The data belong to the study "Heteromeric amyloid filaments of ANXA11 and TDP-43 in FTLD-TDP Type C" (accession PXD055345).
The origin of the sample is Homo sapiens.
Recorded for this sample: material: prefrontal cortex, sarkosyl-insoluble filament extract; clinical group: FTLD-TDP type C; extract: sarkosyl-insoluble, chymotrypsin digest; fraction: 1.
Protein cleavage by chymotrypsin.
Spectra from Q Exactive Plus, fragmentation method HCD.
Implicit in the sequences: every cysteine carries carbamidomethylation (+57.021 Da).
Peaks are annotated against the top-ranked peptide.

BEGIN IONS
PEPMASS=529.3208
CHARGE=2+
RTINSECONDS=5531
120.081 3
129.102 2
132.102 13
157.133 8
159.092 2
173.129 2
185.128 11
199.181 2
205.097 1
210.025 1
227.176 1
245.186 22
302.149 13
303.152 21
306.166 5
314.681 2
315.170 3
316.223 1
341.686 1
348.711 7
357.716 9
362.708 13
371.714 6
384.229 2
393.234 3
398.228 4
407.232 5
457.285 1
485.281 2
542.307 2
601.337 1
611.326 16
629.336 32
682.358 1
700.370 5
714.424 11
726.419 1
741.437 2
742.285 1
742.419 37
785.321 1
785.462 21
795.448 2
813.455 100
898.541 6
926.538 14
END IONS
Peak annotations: 813.455: b9, 742.419: b8, 629.336: b7, 245.186: y2, 785.462: a9, 611.326: b7-H2O, 926.538: b10, 362.708: b8-H2O++, 132.102: y1, 714.424: a8, 185.128: int AL, 157.133: int AL-CO, 898.541: a10, 371.714: b8++, 306.166: b7-H2O++, 407.232: b9++, 398.228: b9-H2O++, 315.170: b7++, 795.448: b9-H2O, 485.281: b5, 542.307: b6, 227.176: y2-H2O, 457.285: a5, 316.223: y3, 601.337: a7
Ranking:
* SRGALGSIALL - very high
Modified residues: none | Theoretical neutral mass: 1056.6291 Da | Mass error: -2.0 ppm | Bond coverage: 6 of 10 | Precursor neutral mass: 1056.627 Da | Peptide ends: one end was not made by the enzyme | Order not shown by the fragments: S1-L5